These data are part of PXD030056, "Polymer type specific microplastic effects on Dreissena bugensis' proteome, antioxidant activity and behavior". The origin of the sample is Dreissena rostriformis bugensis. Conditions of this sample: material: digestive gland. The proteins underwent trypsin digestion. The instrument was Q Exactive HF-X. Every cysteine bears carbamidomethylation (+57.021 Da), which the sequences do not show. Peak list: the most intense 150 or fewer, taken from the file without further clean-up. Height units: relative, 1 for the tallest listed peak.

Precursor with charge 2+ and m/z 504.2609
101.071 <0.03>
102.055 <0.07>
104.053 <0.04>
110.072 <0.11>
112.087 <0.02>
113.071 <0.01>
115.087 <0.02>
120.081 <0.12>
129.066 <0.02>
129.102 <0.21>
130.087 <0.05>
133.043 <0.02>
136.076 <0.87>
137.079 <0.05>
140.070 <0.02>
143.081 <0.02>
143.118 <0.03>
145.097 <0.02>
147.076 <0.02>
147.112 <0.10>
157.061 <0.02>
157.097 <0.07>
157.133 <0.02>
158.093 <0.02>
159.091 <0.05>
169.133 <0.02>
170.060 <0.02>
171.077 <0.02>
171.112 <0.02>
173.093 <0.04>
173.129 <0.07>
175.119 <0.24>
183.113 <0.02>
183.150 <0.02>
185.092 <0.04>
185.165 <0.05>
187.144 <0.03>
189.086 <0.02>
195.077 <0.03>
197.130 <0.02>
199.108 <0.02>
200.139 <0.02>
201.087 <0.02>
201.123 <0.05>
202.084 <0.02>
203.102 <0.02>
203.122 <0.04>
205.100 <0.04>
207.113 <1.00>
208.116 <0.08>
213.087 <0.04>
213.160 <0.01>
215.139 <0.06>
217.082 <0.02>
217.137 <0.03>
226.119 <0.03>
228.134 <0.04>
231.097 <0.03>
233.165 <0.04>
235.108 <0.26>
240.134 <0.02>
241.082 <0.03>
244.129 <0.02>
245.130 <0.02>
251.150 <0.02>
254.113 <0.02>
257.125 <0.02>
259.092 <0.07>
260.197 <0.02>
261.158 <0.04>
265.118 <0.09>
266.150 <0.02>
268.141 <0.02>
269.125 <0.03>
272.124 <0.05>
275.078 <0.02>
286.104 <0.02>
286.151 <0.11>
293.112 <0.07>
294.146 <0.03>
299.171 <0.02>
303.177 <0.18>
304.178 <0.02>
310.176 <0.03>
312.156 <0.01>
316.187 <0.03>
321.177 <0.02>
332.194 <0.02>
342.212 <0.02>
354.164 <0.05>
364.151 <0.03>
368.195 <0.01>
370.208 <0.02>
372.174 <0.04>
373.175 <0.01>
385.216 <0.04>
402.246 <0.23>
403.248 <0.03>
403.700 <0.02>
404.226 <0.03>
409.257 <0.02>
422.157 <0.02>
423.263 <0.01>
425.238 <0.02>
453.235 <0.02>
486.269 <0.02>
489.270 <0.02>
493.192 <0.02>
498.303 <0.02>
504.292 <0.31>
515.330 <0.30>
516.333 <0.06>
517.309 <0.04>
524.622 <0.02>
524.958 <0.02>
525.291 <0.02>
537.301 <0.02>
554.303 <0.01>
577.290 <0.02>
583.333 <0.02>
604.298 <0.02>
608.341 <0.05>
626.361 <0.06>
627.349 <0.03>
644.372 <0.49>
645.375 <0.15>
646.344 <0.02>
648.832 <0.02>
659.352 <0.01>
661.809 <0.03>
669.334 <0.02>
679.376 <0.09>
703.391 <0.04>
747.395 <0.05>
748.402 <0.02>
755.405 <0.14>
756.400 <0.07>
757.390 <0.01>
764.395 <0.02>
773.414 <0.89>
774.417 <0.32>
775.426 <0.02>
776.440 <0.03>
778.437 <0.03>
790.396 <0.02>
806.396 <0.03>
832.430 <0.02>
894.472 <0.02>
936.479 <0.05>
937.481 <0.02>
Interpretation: AYEELVQR (99%)
Mods: none
Elemental formula: C44H70N12O15
Calculated mass: 1006.5084 Da
Precursor error: -1.1 ppm
Bonds covered: 7 of 7
Protein: maleylacetoacetate isomerase (DPMN_095973, A0A9D4L8X0)
Measured neutral mass: 1006.507 Da
Order not fixed by the main ion series: none
Peak labels:
101.071 imm Q
102.055 imm E
112.087 imm R-NH3
136.076 imm Y
137.079 imm Y isotope
158.093 y(1)-NH3
175.119 y(1)
185.165 int. LV-CO
200.139 int. VQ-CO
207.113 a(2)
208.116 a(2) isotope
213.160 int. LV
228.134 int. VQ
231.097 int. EE-CO
235.108 b(2)
241.082 int. EE-H2O
259.092 int. EE
265.118 int. YE-CO
286.151 y(2)-NH3
293.112 int. YE
303.177 y(2)
304.178 y(2) isotope
354.164 int. EEL-H2O
364.151 b(3)
372.174 int. EEL
373.175 int. EEL isotope
385.216 y(3)-NH3
402.246 y(3)
403.248 y(3) isotope
422.157 int. YEE
493.192 b(4)
498.303 y(4)-NH3
515.330 y(4)
516.333 y(4) isotope
626.361 y(5)-H2O
627.349 y(5)-NH3
644.372 y(5)
645.375 y(5) isotope
755.405 y(6)-H2O
773.414 y(6)
774.417 y(6) isotope
775.426 y(6) 2nd isotope
936.479 y(7)
937.481 y(7) isotope